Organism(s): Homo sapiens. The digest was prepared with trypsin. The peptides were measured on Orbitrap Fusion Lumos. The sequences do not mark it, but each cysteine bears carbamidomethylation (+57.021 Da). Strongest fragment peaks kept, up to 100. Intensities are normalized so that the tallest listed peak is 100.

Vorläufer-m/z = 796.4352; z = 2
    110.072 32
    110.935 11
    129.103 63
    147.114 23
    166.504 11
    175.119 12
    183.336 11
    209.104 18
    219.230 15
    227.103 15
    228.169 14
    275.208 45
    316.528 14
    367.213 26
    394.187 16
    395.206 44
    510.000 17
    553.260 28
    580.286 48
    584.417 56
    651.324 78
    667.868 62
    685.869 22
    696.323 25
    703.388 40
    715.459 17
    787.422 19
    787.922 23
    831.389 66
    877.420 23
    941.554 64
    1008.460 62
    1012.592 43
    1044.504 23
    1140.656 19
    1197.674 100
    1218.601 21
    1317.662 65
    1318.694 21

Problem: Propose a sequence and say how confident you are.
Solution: SVAHGQAPEMPLVKK 0.99

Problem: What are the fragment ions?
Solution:
imm. H	110.072
y(1)-H2O	129.103
y(1)	147.114
int AH	209.104
int PE	227.103
y(2)	275.208
a(4)	367.213
int AHGQ	394.187
b(4)	395.206
b(11)²⁺	553.260
b(6)	580.286
y(5)	584.417
b(7)	651.324
y(12)²⁺	667.868
y(13)²⁺	703.388
y(6)	715.459
precursor-NH3²⁺	787.922
b(9)	877.420
y(8)	941.554
b(10)	1008.460
y(9)	1012.592
y(10)	1140.656
y(11)	1197.674
b(12)	1218.601
b(13)	1317.662